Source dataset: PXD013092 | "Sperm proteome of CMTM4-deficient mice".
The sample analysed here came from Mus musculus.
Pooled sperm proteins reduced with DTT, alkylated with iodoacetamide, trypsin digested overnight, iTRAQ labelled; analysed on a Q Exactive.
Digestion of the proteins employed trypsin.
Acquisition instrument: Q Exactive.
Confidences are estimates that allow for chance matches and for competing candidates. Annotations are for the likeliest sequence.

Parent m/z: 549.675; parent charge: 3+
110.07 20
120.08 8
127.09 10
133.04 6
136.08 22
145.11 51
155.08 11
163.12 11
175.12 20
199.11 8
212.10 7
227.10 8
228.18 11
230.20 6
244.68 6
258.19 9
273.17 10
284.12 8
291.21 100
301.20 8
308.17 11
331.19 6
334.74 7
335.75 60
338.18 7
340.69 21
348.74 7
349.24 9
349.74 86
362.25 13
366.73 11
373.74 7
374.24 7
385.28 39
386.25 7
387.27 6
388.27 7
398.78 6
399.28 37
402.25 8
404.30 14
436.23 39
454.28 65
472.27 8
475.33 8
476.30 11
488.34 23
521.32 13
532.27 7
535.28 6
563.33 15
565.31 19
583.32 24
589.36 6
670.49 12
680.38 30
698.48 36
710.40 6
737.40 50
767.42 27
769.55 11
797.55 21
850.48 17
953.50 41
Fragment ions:
ion	m/z
y1 +K(+144.10)	291.21
y2 +Y	454.28
y3 +E	583.32
y4 +P	680.38
y4++	340.69
y5 +G	737.40
y6 +L	850.48
b2 +(+144.10)-AK(+144.10)	488.34
b2++	244.68
b4 +PL	698.48
b4++	349.74
b5 +V	797.55
b5++	399.28
y3-H2O	565.31
a4	670.49
a5	769.55
int GP-CO	127.09
int GP	155.08
int PE-CO	199.11
int PE	227.10
int GPE	284.12
Y immonium	136.08
tag ion	145.11
What it could be:
* (+144.10)-AK(+144.10)PLVLGPEYK(+144.10) | 0.99
Mods: an iTRAQ 4-plex tag on the N-terminus, an iTRAQ 4-plex tag on K2 and an iTRAQ 4-plex tag on K11
Monoisotopic mass: 1646.0132 Da
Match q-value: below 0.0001
Organism: Mus musculus
Precursor neutral mass: 1646.003 Da
Residues the ladder does not order: A1-K2, P3-L4